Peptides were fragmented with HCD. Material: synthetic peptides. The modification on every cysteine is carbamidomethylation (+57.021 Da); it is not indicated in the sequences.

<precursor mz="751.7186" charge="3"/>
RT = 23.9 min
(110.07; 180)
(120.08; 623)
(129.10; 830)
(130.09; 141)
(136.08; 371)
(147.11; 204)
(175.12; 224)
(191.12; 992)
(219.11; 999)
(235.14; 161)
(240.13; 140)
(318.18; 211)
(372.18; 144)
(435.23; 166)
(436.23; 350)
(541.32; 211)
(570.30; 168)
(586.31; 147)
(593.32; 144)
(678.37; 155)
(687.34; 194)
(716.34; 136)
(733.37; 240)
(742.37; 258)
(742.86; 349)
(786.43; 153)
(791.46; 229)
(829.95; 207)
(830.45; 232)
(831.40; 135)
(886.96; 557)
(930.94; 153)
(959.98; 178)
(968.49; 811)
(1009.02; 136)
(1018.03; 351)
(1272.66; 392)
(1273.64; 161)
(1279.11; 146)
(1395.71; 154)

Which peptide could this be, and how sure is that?
AFVYNSSLVSHQEIHHKEK - very strong

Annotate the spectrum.
immonium H 110.07
immonium F 120.08
y1-H2O 129.10
y1-NH3 130.09
immonium Y 136.08
y1 147.11
a2 191.12
b2 219.11
b3 318.18
y4 541.32
y9²⁺ 593.32
y5 678.37
y13²⁺ 786.43
y6 791.46
y14²⁺ 829.95
y14²⁺ isotope 830.45
y15²⁺ 886.96
y16-NH3²⁺ 959.98
y16²⁺ 968.49
y17-H2O²⁺ 1009.02
y17²⁺ 1018.03
y10 1272.66

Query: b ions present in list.
b2 and b3.

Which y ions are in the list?
y1, y4, y5, y6, y9, y10, y13, y14, y15, y16 and y17.

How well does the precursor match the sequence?
With a calculated m/z of 751.7185, the error comes to +0.1 ppm.